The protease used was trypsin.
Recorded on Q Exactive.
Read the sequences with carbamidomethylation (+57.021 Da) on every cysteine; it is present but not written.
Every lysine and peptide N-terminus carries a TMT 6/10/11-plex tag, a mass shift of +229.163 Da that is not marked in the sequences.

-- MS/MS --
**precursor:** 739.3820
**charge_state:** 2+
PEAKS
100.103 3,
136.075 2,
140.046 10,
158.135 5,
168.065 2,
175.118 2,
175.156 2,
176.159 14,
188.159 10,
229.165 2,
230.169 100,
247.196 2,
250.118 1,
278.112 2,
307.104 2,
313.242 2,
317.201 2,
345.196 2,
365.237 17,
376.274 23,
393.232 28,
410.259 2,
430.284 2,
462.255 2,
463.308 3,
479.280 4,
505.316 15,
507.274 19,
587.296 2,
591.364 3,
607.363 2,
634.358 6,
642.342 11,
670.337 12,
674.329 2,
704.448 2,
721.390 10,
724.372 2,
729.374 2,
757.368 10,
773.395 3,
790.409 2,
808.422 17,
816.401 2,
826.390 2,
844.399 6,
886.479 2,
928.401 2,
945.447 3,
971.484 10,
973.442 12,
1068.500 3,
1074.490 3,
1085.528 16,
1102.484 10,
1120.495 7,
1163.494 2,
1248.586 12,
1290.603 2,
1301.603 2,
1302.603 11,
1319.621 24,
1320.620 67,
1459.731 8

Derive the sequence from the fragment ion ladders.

Taking the precursor at m/z 739.3820 with its charge of 2+, we get a neutral mass of 1476.749 Da.

y ladder from the C-terminus, baseline water + proton = 19.018:
y1 376.274: +357.256 = K(+229.16)
y2 505.316: +129.042 = E
y3 634.358: +129.042 = E
y4 721.390: +87.032 = S
y5 808.422: +87.032 = S
y6 971.484: +163.062 = Y
y7 1085.528: +114.044 = N
Step from the last y ion to MH+: 392.23 = Y with the terminal +229.16

Reading from the N-terminal end, the b series starts at a proton (1.007):
b1 393.232: +392.225 = Y with the terminal +229.16
b2 507.274: +114.042 = N
b3 670.337: +163.063 = Y
b4 757.368: +87.031 = S
b5 844.399: +87.031 = S
b6 973.442: +129.043 = E
b7 1102.484: +129.042 = E
The gap from the last b ion to the whole peptide (MH+, less water) is 357.26, which corresponds to K(+229.16)

Match = YNYSSEEK, mass (calc.) = 1476.750 Da.

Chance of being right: 99%
Fragment matches:
* 230.169 = cleaved tag
* 393.232 = b1
* 376.274 = y1
* 507.274 = b2
* 365.237 = a1
* 808.422 = y5
* 1085.528 = y7
* 505.316 = y2
* 670.337 = b3
* 973.442 = b6
* 642.342 = a3
* 721.390 = y4
* 971.484 = y6
* 757.368 = b4
* 1102.484 = b7
* 634.358 = y3
* 844.399 = b5
* 479.280 = a2
* 945.447 = a6
* 1074.490 = a7
* 1068.500 = y7-17
* 729.374 = a4
* 136.075 = immonium Y
* 790.409 = y5-18
* 278.112 = int. NY
* 816.401 = a5
* 826.390 = b5-18
* 250.118 = int. NY-28